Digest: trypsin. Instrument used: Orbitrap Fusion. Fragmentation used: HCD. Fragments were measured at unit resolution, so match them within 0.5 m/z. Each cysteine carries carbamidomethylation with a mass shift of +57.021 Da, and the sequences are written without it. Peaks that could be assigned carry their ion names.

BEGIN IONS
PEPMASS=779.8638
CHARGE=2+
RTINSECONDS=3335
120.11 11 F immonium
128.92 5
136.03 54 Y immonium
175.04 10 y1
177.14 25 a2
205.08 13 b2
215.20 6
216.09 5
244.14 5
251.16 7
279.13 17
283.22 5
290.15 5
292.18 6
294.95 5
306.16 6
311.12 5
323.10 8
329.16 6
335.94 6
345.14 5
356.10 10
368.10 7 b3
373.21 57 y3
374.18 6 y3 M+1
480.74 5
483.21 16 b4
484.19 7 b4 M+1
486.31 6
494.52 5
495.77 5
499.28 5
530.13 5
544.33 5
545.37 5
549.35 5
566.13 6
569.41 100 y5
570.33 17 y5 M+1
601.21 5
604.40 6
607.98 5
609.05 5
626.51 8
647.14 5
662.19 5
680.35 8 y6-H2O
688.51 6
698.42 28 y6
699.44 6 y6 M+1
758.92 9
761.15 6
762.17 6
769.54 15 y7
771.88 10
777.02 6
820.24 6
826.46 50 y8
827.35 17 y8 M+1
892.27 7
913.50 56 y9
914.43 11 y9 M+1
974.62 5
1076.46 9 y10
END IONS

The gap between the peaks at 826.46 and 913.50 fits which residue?
The gap amounts to 87.04; the matching residue is serine (S) at residue mass 87.03.

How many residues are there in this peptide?
The peptide has 14 residues.

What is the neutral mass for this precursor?
Computed: 1557.713 Da. Method: (m/z − 1.00728) × 2.

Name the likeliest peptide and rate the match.
GFYDYSGAEPVPTR
Probability correct: 0.99

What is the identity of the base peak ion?
The ion y5 gives the peak at m/z 569.41; it corresponds to the last 5 residues (PVPTR), charge 1+.